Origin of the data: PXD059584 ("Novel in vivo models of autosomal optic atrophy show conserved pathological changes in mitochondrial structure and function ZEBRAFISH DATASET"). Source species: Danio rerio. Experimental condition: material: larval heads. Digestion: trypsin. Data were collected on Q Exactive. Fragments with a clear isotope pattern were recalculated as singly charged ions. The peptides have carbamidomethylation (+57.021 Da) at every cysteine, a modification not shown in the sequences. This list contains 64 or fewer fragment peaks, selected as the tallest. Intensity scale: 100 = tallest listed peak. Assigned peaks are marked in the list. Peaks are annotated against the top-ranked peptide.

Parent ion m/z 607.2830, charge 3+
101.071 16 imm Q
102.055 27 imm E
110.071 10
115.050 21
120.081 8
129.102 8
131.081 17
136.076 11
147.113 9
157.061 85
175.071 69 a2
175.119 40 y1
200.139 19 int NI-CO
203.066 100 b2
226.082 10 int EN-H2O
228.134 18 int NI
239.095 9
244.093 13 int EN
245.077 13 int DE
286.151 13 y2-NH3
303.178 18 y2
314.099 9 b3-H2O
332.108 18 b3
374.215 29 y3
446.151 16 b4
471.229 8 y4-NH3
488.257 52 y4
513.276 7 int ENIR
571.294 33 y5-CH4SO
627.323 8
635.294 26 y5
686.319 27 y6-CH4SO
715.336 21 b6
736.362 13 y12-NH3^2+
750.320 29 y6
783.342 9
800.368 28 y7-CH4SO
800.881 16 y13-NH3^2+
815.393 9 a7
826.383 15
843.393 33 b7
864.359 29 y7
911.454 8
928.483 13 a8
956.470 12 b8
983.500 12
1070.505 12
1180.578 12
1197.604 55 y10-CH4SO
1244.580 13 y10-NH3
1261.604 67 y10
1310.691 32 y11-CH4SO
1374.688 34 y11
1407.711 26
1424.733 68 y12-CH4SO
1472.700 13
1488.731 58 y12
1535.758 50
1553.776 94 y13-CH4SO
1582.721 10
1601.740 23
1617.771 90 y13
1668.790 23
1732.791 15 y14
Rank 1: SDENIRQLNDM[Oxidation]NAQR
Match confidence: 99%
Formula: C70H118N26O29S; Precursor mass error: -0.4 ppm; Share of listed intensity explained: 77%; Bonds covered: 14 of 14; Residues whose order the peaks leave open: none